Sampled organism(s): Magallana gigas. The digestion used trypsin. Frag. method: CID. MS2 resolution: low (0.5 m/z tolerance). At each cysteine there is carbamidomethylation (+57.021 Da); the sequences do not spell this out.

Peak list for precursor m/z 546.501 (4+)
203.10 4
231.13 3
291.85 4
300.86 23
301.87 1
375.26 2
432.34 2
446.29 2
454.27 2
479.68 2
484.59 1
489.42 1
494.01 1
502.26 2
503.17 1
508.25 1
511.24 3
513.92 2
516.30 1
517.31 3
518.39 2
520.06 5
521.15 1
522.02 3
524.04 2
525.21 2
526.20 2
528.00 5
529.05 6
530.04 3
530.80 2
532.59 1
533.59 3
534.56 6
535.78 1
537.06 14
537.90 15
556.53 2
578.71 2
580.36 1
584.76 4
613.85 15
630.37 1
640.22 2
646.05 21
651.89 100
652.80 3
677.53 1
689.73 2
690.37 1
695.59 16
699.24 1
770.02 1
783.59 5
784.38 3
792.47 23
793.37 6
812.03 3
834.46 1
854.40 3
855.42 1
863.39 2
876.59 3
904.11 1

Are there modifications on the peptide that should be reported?
Yes. Present: oxidation on M8.

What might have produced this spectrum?
VMNSEGEM[Oxidation]TEKSEDPKIDK, almost certain

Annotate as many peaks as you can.
* 375.26 = y3
* 300.86 = y5^2+
* 812.03 = y14^2+
* 876.59 = y15^2+
* 613.85 = y16^3+
* 651.89 = y17^3+
* 695.59 = y18^3+
* 231.13 = b2
* 792.47 = b14^2+
* 203.10 = a2

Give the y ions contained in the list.
y3, y5, y14, y15, y16, y17 and y18.

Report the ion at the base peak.
m/z: 651.89 | Ion: y17^3+ | Description: the last 17 residues (NSEGEMTEKSEDPKIDK), charge 3+

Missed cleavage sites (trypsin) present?
n = 2; after K11 and K16.